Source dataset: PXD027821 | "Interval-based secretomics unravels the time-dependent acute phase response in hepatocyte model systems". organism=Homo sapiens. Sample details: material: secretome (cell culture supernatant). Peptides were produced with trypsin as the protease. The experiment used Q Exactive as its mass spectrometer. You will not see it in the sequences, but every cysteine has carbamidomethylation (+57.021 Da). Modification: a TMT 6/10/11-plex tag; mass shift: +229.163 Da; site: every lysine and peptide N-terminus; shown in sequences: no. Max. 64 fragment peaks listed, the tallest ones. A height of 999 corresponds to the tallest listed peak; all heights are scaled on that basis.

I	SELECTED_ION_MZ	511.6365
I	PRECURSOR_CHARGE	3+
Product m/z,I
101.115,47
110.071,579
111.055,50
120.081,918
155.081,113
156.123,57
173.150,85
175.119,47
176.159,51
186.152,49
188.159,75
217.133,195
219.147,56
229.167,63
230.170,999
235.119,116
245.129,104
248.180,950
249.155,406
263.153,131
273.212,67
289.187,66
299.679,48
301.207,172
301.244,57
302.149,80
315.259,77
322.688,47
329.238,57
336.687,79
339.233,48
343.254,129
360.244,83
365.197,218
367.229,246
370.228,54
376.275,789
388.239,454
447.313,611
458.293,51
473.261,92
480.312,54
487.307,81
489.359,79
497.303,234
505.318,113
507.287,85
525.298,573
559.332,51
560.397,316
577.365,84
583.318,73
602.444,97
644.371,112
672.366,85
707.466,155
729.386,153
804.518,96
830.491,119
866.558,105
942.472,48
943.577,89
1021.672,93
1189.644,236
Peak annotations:
m/z 376.28: y1 +K
m/z 447.31: y2 +A
m/z 560.40: y3 +I
m/z 707.47: y4 +F
m/z 804.52: y5 +P
m/z 301.21: b1 +A
m/z 388.24: b2 +S
m/z 525.30: b3 +H
m/z 263.15: b3^2+
m/z 672.37: b4 +F
m/z 336.69: b4^2+
m/z 729.39: b5 +G
m/z 365.20: b5^2+
m/z 370.23: b2-18
m/z 507.29: b3-18
m/z 273.21: a1
m/z 360.24: a2
m/z 497.30: a3
m/z 644.37: a4
m/z 155.08: internal GP
m/z 217.13: internal PF-28
m/z 245.13: internal PF
m/z 302.15: internal FGP
m/z 110.07: H immonium
m/z 120.08: F immonium
m/z 230.17: cleaved tag
Candidates, best first:
* ASHFGPFIAK: almost certain, 99%
Modifications: only the fixed ones
Theoretical neutral mass: 1531.8917 Da
Source protein: Alpha-tocopherol transfer protein-like (TTPAL, Q9BTX7)